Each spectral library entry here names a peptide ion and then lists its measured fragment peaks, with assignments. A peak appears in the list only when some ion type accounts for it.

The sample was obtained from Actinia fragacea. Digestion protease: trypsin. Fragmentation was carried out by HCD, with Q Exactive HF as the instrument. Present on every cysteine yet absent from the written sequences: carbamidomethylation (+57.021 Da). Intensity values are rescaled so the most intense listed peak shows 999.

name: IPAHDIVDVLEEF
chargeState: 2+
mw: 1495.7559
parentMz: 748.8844
ions:
  102.055: 336  # imm. E
  120.080: 299  # imm. F
  166.086: 620  # y1
  187.107: 33  # VD-CO internal
  213.159: 37  # IV internal
  215.102: 49  # VD internal
  215.138: 73  # LE-CO internal
  231.097: 86  # EE-CO internal
  241.081: 146  # EE-H2O internal
  243.133: 296  # LE internal
  259.092: 217  # EE internal
  277.117: 808  # y2-H2O
  295.127: 77  # y2
  306.154: 41  # PAH internal
  354.163: 33  # LEE-H2O internal
  372.174: 99  # LEE internal
  406.159: 52  # y3-H2O
  419.238: 54  # b4
  421.180: 138  # PAHD internal
  431.225: 225  # b8²⁺
  480.759: 148  # b9²⁺
  534.264: 292  # b5
  619.353: 85  # a6
  633.332: 156  # PAHDIV internal
  647.348: 186  # b6
  718.419: 47  # a7
  746.414: 166  # b7
  843.433: 54  # b8-H2O
  861.442: 636  # b8
  932.516: 142  # a9
  942.497: 48  # b9-H2O
  960.509: 999  # b9
  1073.594: 271  # b10
  1202.634: 200  # b11
Posterior probability: 0.99

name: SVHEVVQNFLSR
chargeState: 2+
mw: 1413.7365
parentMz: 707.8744
ions:
  101.071: 146  # imm. Q
  110.071: 764  # imm. H
  120.080: 175  # imm. F
  159.112: 187  # a2
  173.128: 90  # LS-CO internal
  175.118: 236  # y1
  201.122: 138  # LS internal
  228.133: 88  # VQ internal
  239.113: 108  # HE-CO internal
  249.098: 77  # HE-H2O internal
  262.150: 70  # y2
  267.108: 328  # HE internal
  306.155: 244  # b3-H2O
  324.165: 442  # b3
  348.166: 63  # VHE-H2O internal
  366.175: 122  # VHE internal
  453.207: 468  # b4
  465.240: 62  # VHEV internal
  552.274: 203  # b5
  614.822: 999  # y10²⁺
  636.345: 130  # y5
  651.341: 88  # b6
  764.401: 323  # y6
  863.469: 597  # y7
  962.536: 774  # y8
  1091.579: 828  # y9
  1228.635: 146  # y10
Posterior probability: 0.99

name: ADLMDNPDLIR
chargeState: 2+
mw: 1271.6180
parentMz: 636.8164
ions:
  104.053: 202  # imm. M
  175.118: 368  # y1
  187.070: 304  # b2
  272.159: 178  # a3
  300.154: 480  # b3
  401.284: 253  # y3
  613.363: 661  # y5
  727.406: 578  # y6
  842.432: 999  # y7
  973.473: 615  # y8
Posterior probability: 0.99

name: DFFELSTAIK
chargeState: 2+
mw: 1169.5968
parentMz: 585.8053
ions:
  102.055: 66  # imm. E
  120.080: 602  # imm. F
  129.101: 91  # y1-H2O
  130.086: 73  # y1-NH3
  147.112: 136  # y1
  201.123: 65  # LS internal
  215.138: 68  # EL-CO internal
  225.122: 44  # EL-H2O internal
  235.106: 999  # a2
  243.132: 50  # EL internal
  249.122: 88  # FE-CO internal
  260.195: 75  # y2
  263.101: 270  # b2
  277.117: 171  # FE internal
  331.231: 56  # y3
  373.206: 65  # LSTA internal
  390.198: 37  # FEL internal
  432.280: 57  # y4
  519.311: 217  # y5
  632.393: 230  # y6
  743.422: 82  # y7-H2O
  761.434: 239  # y7
  908.502: 317  # y8
Posterior probability: 0.99

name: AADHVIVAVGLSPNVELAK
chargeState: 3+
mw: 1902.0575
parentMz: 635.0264
ions:
  102.055: 228  # imm. E
  110.071: 151  # imm. H
  129.102: 292  # y1-H2O
  130.086: 152  # y1-NH3
  143.117: 251  # VA-CO internal
  147.112: 281  # y1
  171.112: 249  # VA internal
  201.122: 190  # y2-NH3
  212.102: 156  # PN internal
  215.138: 290  # EL-CO internal
  225.122: 162  # EL-H2O internal
  243.133: 367  # EL internal
  258.144: 162  # GLS internal
  284.195: 134  # IVA internal
  311.169: 152  # PNV internal
  331.233: 139  # y3
  385.722: 330  # y7²⁺
  395.165: 200  # b4
  429.237: 125  # y8²⁺
  440.212: 166  # PNVE internal
  460.274: 148  # y4
  466.238: 166  # a5
  494.233: 522  # b5
  607.317: 464  # b6
  673.379: 121  # y6
  706.384: 655  # b7
  770.437: 999  # y7
  777.421: 919  # b8
  857.468: 496  # y8
  876.488: 217  # b9
  933.509: 540  # b10
  1027.572: 309  # y10
Posterior probability: 0.99